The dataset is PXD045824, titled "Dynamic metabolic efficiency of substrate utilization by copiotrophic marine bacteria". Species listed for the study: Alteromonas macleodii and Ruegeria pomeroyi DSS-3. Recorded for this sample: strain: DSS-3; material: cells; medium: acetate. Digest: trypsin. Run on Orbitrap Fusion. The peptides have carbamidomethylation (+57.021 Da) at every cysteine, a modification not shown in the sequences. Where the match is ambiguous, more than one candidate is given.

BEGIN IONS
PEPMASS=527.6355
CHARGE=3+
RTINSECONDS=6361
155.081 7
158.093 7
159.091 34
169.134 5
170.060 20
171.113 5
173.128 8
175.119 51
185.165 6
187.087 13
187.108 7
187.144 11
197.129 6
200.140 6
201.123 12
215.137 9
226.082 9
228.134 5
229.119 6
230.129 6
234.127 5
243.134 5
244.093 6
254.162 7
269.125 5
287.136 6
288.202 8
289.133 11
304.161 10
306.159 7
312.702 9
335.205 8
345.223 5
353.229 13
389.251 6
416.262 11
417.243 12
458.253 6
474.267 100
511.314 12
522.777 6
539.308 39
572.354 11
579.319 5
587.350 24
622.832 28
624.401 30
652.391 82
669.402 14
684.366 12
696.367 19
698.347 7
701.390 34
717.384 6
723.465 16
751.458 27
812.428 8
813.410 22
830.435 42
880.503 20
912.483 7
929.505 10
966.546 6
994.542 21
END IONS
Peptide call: RPVWLVENLGIER
Assignment confidence: 99%
Could also be: none
Monoisotopic mass: 1579.8835 Da
Error: +0.8 ppm
Backbone bonds with an ion: 11 of 12
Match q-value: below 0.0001
Precursor neutral mass: 1579.885 Da
Residues the ladder does not order: R1-P2
Marked peaks: 158.093 y1-NH3 | 159.091 W immonium | 169.134 internal PV-CO | 171.113 internal LG | 175.119 y1 | 197.129 internal PV | 200.140 internal NL-CO | 201.123 internal VE-CO | 215.137 internal IE-CO | 226.082 internal EN-H2O | 228.134 internal NL | 229.119 internal VE | 243.134 internal IE | 244.093 internal EN | 254.162 b2 | 287.136 y2-NH3 | 304.161 y2 | 353.229 b3 | 417.243 y3 | 474.267 y4 | 511.314 a4 | 539.308 b4 | 587.350 y5 | 624.401 a5 | 652.391 b5 | 684.366 y6-NH3 | 701.390 y6 | 723.465 a6 | 751.458 b6 | 812.428 y7-H2O | 813.410 y7-NH3 | 830.435 y7 | 880.503 b7 | 912.483 y8-NH3 | 929.505 y8 | 966.546 a8 | 994.542 b8